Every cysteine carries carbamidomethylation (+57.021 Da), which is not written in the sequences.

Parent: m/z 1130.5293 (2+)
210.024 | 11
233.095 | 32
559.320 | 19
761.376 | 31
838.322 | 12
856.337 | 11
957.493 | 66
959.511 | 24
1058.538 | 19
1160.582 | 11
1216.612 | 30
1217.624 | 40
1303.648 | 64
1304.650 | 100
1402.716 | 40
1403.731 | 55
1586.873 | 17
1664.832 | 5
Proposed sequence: TMM[+15.9949]TETFVSGTTPVSDNANLK - high, 85%; or other - very low, 15%
Precursor error: +1.8 ppm; Bond coverage: 8 of 20; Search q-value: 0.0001; Species: Pseudomonas putida; Stretches of unproven order: T1-M2, M3-F7, G10-T11, P13-V14, S15-D16, N17-K21
Labelled peaks:
ion	m/z
y5	559.320
y7	761.376
y9	957.493
y10	1058.538
y12	1216.612
y13	1303.648
y14	1402.716
b2	233.095
y12 M+1	1217.624
y13 M+1	1304.650
y14 M+1	1403.731

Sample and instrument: Source organism: Pseudomonas putida KT2440. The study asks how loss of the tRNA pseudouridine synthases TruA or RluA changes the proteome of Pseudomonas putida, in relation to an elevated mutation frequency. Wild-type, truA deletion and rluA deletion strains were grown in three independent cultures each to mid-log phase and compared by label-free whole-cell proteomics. Sample conditions: strain: PaW85 (KT2440 isogenic); material: whole cells; genotype: rluA deletion; medium: M9 glucose + casamino acids; time: mid-log phase. Protease: trypsin. Spectrometer: LTQ Orbitrap XL.